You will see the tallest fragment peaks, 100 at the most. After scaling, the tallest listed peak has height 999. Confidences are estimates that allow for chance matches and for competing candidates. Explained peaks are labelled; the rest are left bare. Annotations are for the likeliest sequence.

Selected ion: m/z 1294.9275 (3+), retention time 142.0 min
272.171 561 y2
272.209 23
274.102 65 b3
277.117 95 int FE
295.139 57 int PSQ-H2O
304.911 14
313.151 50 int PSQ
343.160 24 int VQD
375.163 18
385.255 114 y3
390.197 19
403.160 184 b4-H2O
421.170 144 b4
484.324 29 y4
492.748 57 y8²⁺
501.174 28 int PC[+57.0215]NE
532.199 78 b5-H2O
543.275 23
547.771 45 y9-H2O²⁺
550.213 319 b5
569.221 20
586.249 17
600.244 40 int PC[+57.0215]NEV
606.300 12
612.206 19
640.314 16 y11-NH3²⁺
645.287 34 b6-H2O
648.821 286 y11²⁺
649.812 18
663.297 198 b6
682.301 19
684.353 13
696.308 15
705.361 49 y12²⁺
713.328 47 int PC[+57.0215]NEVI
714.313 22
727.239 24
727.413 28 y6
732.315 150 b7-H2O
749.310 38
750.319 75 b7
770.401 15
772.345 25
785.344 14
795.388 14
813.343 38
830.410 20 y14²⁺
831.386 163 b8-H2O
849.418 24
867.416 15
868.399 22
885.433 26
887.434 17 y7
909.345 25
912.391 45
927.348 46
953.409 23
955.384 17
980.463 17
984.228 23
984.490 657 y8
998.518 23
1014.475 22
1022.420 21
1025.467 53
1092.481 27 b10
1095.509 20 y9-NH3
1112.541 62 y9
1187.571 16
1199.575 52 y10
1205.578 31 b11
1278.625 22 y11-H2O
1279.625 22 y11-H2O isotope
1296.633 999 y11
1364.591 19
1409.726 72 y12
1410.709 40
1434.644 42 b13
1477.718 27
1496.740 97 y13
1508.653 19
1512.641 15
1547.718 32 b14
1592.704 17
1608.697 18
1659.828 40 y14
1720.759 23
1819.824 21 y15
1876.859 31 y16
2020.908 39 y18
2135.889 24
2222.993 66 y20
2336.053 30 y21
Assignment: [+42.0106]-SGSFELSVQDLNDLLSDGSGC[+57.0215]YSLPSQPC[+57.0215]NEVIPR (prob. 0.99)
Formula: C164H256N44O61S2; Monoisotopic mass: 3881.7724 Da; Precursor mass error: -3.0 ppm; Explained intensity: 84%; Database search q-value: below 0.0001; Protein: Dual specificity protein phosphatase (Dusp3, A0A8C2M4X6); Organism: Cricetulus griseus; Neutral mass: 3881.761 Da

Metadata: Species of origin: Cricetulus griseus. Experimental condition: strain: CHO-K1 (monoclonal antibody producing); material: cells; medium: SFM-II; treatment: temperature shift to 31 °C. The protein sample was treated with trypsin for digestion. Instrument = Orbitrap Eclipse; fragmentation = HCD.